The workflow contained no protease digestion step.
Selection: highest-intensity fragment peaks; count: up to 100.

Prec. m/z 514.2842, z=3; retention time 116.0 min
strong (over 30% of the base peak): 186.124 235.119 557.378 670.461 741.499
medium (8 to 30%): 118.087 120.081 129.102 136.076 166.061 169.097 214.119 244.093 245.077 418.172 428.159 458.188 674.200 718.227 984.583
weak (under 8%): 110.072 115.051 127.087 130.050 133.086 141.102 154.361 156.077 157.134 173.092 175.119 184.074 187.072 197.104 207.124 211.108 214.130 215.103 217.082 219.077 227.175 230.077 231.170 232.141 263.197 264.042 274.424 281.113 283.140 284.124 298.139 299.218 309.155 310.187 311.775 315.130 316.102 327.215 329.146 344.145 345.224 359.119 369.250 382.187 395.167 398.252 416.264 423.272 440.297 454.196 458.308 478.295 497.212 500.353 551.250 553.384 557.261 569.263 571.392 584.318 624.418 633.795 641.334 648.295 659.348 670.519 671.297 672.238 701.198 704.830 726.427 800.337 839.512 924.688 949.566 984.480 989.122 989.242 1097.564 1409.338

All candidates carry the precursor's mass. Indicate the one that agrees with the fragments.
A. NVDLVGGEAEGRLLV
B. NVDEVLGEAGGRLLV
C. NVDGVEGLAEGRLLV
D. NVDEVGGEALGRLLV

D, which is NVDEVGGEALGRLLV.

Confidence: 99%
Assignments: 557.378: y5; 670.461: y6; 186.124: a2; 741.499: y7; 214.119: b2; 458.188: b4; 984.583: y10; 118.087: y1; 244.093: internal GGE; 344.145: internal VDE; 315.130: internal GGEA; 440.297: internal LGRL; 329.146: b3; 671.297: b7; 800.337: b8; 500.353: y4; 398.252: internal ALGR; 327.215: internal LGR; 557.261: b5; 231.170: y2